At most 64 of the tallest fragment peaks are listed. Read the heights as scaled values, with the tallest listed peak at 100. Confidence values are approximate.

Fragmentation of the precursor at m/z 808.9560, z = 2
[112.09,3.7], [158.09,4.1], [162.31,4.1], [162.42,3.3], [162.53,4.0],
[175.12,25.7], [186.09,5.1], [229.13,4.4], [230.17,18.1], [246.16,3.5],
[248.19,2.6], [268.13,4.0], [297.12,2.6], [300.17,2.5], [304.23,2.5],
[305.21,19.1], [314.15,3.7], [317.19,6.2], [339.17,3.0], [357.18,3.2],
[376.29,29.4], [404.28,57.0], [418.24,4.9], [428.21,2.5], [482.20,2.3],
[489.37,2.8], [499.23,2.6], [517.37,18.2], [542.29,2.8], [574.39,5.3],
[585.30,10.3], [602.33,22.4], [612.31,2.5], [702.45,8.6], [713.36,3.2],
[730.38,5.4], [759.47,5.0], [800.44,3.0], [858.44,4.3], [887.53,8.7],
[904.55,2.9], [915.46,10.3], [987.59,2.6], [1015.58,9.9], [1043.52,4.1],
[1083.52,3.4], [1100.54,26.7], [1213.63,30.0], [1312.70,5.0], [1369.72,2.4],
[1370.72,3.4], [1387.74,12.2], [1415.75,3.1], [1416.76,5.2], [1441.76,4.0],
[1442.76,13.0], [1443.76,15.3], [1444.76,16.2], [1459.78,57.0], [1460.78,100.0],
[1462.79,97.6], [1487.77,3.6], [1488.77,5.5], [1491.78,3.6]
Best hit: (+304.21)-VIGQGQQPSTAAR
Confidence: very high, 99%
PTMs: a TMTpro tag on the N-terminus
Precursor error: +0.5 ppm
Intensity explained: 47%
Organism: Homo sapiens
Observed mass: 1615.897 Da
Peak assignments:
R-NH3 immonium: 112.09
y1-NH3: 158.09
y1: 175.12
int(GQ): 186.09
y2-NH3: 229.13
y2: 246.16
y3-NH3: 300.17
cleaved tag: 305.21
int(QGQ): 314.15
y3: 317.19
int(PSTA): 357.18
a1: 376.29
b1: 404.28
y4: 418.24
int(PSTAA): 428.21
a2: 489.37
b2: 517.37
b3: 574.39
y6-NH3: 585.30
y6: 602.33
b4: 702.45
y7-NH3: 713.36
y7: 730.38
b5: 759.47
p-NH3++: 800.44
y8: 858.44
b6: 887.53
y9: 915.46
a7: 987.59
b7: 1015.58
y10: 1043.52
y11-NH3: 1083.52
y11: 1100.54
y12: 1213.63

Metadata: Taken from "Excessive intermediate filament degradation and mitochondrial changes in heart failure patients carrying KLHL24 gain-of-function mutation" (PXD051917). The sample is from Homo sapiens. Proteins were proteolysed with trypsin. Setup: Orbitrap Exploris 480, HCD.